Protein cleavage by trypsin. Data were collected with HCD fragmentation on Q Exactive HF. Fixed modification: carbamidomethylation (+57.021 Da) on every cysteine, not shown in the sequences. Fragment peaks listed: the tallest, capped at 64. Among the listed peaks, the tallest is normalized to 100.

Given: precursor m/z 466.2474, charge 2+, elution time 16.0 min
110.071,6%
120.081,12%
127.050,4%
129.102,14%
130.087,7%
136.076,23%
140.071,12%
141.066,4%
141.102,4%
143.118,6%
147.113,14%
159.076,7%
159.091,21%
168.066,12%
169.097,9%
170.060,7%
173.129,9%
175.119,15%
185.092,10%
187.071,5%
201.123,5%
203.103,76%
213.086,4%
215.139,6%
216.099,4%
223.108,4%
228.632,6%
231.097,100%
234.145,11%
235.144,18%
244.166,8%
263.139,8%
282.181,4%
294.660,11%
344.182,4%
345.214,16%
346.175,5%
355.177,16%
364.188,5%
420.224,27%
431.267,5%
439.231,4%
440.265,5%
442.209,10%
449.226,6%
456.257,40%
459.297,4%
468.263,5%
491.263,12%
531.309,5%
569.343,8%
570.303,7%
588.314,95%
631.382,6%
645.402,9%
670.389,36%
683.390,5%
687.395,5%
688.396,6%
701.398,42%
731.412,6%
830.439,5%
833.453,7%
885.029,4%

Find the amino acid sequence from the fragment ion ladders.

With m/z 466.2474 and charge 2+, the precursor has a neutral mass of 930.480 Da.

The y series goes from the C-terminus, and its starting value is water plus a proton (19.018):
y1 147.113: +128.095 = K
y2 234.145: +87.032 = S
y3 420.224: +186.079 = W
y4 491.263: +71.039 = A
y5 588.314: +97.051 = P
y6 701.398: +113.084 = L/I
y7 830.439: +129.041 = E
Remaining mass between the last y ion and MH+: 101.05 = T

b ions read from the N-terminal end; the starting point is a proton (1.007):
b2 231.097: +230.090 = tentatively E + T, or M + V, order unknown
b3 344.182: +113.085 = L/I

The match is the peptide TELPAWSK. Its calculated mass is 930.481 Da. These steps cannot tell L from I.

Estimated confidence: 99%
Ion assignments:
  231.097 b2+
  588.314 y5+
  203.103 a2+
  701.398 y6+
  420.224 y3+
  159.091 Imm-W
  355.177 internal PAW
  129.102 y1-H2O+
  147.113 y1+
  491.263 y4+
  294.660 y5++
  234.145 y2+
  442.209 internal PAWS
  169.097 internal PA
  130.087 y1-NH3+
  570.303 y5-H2O+
  468.263 internal LPAW
  830.439 y7+
  683.390 y6-H2O+
  282.181 internal LPA
  141.102 internal PA-CO
  213.086 b2-H2O+
  344.182 b3+